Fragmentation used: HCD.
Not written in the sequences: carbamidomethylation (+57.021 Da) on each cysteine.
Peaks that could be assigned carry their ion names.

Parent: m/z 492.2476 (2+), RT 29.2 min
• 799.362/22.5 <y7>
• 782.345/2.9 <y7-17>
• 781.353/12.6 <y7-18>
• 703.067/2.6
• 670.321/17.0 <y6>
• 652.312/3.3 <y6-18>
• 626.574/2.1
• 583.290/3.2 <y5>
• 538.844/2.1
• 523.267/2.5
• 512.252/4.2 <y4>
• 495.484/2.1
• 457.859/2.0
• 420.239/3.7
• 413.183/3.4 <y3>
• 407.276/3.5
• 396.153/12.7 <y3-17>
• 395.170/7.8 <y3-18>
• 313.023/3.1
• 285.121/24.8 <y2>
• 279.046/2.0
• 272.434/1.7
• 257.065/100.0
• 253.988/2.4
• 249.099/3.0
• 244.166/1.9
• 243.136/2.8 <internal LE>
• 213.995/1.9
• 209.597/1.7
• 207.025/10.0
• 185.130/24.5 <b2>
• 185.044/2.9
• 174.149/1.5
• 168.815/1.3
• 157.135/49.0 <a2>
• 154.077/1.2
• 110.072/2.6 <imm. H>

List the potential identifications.
ALESAVQHE - high

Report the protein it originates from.
Mitochondrial genome maintenance exonuclease 1 (MGME1, Q9BQP7), residues 221 to 229.

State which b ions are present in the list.
b2.

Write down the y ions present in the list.
y2, y3, y4, y5, y6 and y7.